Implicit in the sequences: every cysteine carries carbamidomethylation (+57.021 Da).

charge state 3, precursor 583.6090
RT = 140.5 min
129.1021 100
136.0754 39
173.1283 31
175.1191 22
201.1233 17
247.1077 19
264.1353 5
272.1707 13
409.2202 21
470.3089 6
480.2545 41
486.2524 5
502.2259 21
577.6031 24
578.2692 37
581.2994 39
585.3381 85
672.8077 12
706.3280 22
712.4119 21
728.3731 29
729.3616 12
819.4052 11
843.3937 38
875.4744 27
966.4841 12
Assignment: QYLDEEKDFTAFSR
Match confidence: firm
Modifications: none; Elemental formula: C78H113N19O27; Monoisotopic mass: 1747.8053 Da; Matched intensity: 42%; Bond coverage: 8 of 13; Protein: Nucleoid-associated protein PP_0973 (PP_0973, Q88P80); Location: 72-85; Precursor neutral mass: 1747.805 Da; Order not shown by the fragments: Q1-L3, D4-E6, F12-S13
What each peak is:
175.12,y1
409.22,y3
480.25,y4
581.30,y5
728.37,y6
843.39,y7
486.25,y8^2
672.81,y11^2
502.23,b4-18
264.14,a2
577.60,parent-18^3
136.08,imm(Y)

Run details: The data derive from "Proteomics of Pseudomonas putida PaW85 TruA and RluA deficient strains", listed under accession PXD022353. Taxonomy: Pseudomonas putida KT2440. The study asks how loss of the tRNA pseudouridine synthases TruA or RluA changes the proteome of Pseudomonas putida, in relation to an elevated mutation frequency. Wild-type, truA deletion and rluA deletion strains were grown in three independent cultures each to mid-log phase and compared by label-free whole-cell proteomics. Conditions of this sample: strain: PaW85 (KT2440 isogenic); material: whole cells; genotype: rluA deletion; medium: M9 glucose + casamino acids; time: mid-log phase. Digested with trypsin. Tandem mass spectra were obtained on LTQ Orbitrap XL.